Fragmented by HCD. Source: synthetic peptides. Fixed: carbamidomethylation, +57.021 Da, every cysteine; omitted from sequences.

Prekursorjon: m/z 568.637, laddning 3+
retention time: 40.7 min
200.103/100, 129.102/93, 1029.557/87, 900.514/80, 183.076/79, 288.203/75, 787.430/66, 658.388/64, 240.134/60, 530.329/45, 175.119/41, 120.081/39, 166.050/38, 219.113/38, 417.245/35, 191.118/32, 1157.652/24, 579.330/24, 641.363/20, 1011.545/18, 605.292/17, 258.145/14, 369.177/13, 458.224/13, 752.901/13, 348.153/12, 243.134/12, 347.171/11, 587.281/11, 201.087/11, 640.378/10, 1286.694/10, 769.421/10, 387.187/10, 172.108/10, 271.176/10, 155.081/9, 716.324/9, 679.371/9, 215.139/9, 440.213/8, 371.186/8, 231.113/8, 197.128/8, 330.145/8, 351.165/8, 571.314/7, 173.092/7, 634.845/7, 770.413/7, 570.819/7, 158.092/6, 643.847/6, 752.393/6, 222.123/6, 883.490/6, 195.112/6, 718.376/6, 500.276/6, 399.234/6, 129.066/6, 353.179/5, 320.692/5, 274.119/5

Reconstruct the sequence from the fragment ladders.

The precursor m/z of 568.637 at charge 3+ translates to a neutral mass of 1702.889 Da.

Stepping through the y ions from the C-terminus, beginning from water plus a proton (19.018):
y1 175.119: +156.101 = R
y2 288.203: +113.084 = L/I
y3 417.245: +129.042 = E
y4 530.329: +113.084 = L/I
y5 658.388: +128.059 = Q
y6 787.430: +129.042 = E
y7 900.514: +113.084 = L/I
y8 1029.557: +129.043 = E
y9 1157.652: +128.095 = K
y10 1286.694: +129.042 = E
Last y -> MH+ (whole peptide): 417.20 = an unassigned stretch

b series, N-terminal end first, starting from the mass of a proton (1.007):
b2 200.103: +199.096 = possibly A + Q
b3 347.171: +147.068 = F

Across the two ladders, b 347.171 to the complement of y 1286.694: 71.04 = A

That gives <gap 199.096>FAEKELEQLELR; these steps do not settle the rest. Each L may be isoleucine.

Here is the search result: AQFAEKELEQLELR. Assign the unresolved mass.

AQ accounts for the 199.096 gap (calc. 199.096).
Calculated mass 1702.889 Da; observed 1702.889 Da.

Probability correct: 99%
Interpreted peaks: immonium F at 120.081, y1-NH3 at 158.092, a2 at 172.108, int AE-CO at 173.092, y1 at 175.119, b2-NH3 at 183.076, int FA-CO at 191.118, b2 at 200.103, int AE at 201.087, int EL-CO at 215.139, int FA at 219.113, int EK-H2O at 240.134, int EL at 243.134, int EK at 258.145, y2-NH3 at 271.176, y2 at 288.203, y5-H2O++ at 320.692, b3-NH3 at 330.145, b3 at 347.171, int FAE at 348.153, int EKE-H2O at 369.177, int EKE at 387.187, y3-H2O at 399.234, y3 at 417.245, int AEKE at 458.224, y4 at 530.329, y9-NH3++ at 570.819, y9++ at 579.330, y10-H2O++ at 634.845, y5-H2O at 640.378, y5-NH3 at 641.363, y10++ at 643.847, y5 at 658.388, y11++ at 679.371, y12++ at 752.901, y6-H2O at 769.421, y6 at 787.430, y7-NH3 at 883.490, y7 at 900.514, y8-H2O at 1011.545, y8 at 1029.557, y9 at 1157.652, y10 at 1286.694